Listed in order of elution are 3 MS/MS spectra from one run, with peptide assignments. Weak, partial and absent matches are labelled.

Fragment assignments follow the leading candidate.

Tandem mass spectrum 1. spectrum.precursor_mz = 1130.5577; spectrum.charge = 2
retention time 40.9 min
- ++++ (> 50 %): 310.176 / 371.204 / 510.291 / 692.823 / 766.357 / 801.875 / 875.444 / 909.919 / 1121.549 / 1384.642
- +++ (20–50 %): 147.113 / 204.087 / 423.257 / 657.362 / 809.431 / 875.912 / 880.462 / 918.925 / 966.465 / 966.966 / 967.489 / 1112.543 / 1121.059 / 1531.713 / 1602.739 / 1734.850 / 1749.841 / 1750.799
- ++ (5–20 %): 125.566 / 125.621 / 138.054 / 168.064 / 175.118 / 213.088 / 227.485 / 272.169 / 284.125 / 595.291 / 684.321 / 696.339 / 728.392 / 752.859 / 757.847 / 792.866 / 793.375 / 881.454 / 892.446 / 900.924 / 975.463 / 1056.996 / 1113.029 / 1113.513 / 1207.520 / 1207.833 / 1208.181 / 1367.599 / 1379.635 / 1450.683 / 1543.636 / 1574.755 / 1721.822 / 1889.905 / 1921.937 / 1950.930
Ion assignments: {"147.113": "y1+", "310.176": "y2+", "423.257": "y3+", "510.291": "y4+", "657.362": "y5+", "728.392": "y6+", "1379.635": "y12+", "1450.683": "y13+", "371.204": "b3+", "595.291": "b5+", "696.339": "b6+", "809.431": "b7+", "880.462": "b8+", "967.489": "b9+", "1384.642": "b13+", "692.823": "b13++", "1531.713": "b14+", "766.357": "b14++", "1602.739": "b15+", "801.875": "b15++", "1749.841": "b16+", "918.925": "b17++", "975.463": "b18++", "1056.996": "b19++", "892.446": "y16-H2O++", "1367.599": "b13-NH3+", "684.321": "b13-NH3++", "757.847": "b14-NH3++", "792.866": "b15-H2O++", "793.375": "b15-NH3++", "909.919": "b17-H2O++", "966.465": "b18-H2O++", "966.966": "b18-NH3++", "1574.755": "a15+", "1721.822": "a16+", "1121.059": "parent-H2O++", "1121.549": "parent-NH3++"}
Call: RVDSHTLASSNTDFAFSLYK at M+1 (99%)
Matched intensity: 71%; Bonds covered: 13 of 19; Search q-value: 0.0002; Residues whose order the peaks leave open: R1-D3, S4-H5, S10-D13

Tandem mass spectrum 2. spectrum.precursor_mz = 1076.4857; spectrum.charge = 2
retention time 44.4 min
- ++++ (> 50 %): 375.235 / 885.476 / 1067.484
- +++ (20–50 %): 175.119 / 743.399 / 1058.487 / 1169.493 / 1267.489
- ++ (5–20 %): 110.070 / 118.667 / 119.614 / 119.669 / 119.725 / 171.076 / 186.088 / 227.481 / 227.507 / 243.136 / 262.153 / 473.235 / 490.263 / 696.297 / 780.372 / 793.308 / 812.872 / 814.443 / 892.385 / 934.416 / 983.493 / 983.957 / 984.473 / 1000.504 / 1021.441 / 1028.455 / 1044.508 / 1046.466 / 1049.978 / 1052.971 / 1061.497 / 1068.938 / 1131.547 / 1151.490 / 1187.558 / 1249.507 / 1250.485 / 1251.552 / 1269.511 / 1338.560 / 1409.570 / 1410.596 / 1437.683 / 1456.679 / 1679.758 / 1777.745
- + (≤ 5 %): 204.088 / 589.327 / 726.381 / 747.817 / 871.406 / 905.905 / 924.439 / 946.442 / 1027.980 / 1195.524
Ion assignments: {"175.119": "y1+", "262.153": "y2+", "375.235": "y3+", "490.263": "y4+", "589.327": "y5+", "743.399": "y7+", "814.443": "y8+", "885.476": "y9+", "1000.504": "y10+", "1131.547": "y11+", "905.905": "y17++", "934.416": "y18++", "983.957": "y19++", "186.088": "b2+", "793.308": "b8+", "892.385": "b9+", "1021.441": "b10+", "1267.489": "b12+", "1409.570": "b14+", "1777.745": "b18+", "473.235": "y4-NH3+", "726.381": "y7-NH3+", "983.493": "y10-NH3+", "1456.679": "y14-NH3+", "1249.507": "b12-H2O+", "1250.485": "b12-NH3+", "1067.484": "parent-H2O++"}
Call: GQVGGEINVEMDAAPGVDLSR, carrying a calcium ion in place of two protons (+37.947 Da) at an undetermined site (90%)

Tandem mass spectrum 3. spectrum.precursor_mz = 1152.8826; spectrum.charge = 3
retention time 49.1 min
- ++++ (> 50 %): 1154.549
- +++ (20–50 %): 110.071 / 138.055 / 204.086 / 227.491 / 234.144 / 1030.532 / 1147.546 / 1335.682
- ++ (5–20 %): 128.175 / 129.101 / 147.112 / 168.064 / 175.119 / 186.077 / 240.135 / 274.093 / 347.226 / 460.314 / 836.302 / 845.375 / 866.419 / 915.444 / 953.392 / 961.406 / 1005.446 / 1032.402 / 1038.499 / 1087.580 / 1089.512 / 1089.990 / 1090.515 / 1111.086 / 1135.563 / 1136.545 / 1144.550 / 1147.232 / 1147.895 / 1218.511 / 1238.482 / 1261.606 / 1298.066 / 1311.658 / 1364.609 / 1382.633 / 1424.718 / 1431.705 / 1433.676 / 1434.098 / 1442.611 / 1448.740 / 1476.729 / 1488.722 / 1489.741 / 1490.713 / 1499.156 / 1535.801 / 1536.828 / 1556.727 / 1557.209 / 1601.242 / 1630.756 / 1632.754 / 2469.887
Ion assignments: {"147.112": "y1+", "234.144": "y2+", "347.226": "y3+", "460.314": "y4+", "1335.682": "y15+", "1535.801": "y17+", "1556.727": "y30++", "836.302": "b7+", "1238.482": "b10+", "961.406": "b16++", "1089.990": "b19++", "1298.066": "b25++", "1442.611": "b28++", "1499.156": "b29++", "129.101": "y1-H2O+", "240.135": "b2-H2O+", "1434.098": "b28-NH3++", "110.071": "immonium H"}
Call: KESESC[Carbamidomethyl]DC[Carbamidomethyl]LQ[Deamidated]GFQLTHSLGGGTGSGMGTLLISK (75%); or KESESC[Carbamidomethyl]DC[Carbamidomethyl]LQGFQ[Deamidated]LTHSLGGGTGSGMGTLLISK (10%); or other (15%)
Too few site-determining ions to place the modification firmly.

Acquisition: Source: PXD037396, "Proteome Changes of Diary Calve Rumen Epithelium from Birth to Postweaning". Sample origin: Bos taurus. Proteins were digested with trypsin. The peptide ions were fragmented by HCD; the mass spectrometer was Q Exactive HF.